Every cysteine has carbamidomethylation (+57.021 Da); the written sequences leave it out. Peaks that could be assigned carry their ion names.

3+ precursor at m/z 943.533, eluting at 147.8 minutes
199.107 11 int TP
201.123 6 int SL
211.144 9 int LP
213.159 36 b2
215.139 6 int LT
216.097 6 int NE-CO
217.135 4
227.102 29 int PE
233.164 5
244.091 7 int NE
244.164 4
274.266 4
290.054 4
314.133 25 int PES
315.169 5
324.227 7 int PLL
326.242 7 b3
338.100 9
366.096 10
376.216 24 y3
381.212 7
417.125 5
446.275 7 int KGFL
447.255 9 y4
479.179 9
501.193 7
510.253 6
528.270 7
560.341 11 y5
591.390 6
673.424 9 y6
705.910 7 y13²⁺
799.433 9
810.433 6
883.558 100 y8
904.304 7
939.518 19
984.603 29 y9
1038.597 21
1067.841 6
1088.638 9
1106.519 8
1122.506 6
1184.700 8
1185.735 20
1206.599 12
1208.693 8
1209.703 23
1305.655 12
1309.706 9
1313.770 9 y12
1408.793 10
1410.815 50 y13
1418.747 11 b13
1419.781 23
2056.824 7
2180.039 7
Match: VLLADNEAFKGFLPESLTPLLLATQK
Match confidence: 0.90
Monoisotopic mass: 2827.5735 Da; Intensity explained: 56%; Bond coverage: 10 of 25; Measured neutral mass: 2827.577 Da

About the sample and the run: The biological source of the sample is Mytilus edulis. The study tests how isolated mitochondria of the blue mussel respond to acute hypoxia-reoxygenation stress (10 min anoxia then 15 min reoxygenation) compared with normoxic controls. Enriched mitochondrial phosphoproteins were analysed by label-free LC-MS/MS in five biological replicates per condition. The sample: material: digestive gland mitochondria; extract: phosphoprotein enrichment; treatment: hypoxia-reoxygenation (10 min anoxia, 15 min reoxygenation). Digestion of the proteins employed trypsin. Measurements were performed with Q Exactive as the instrument.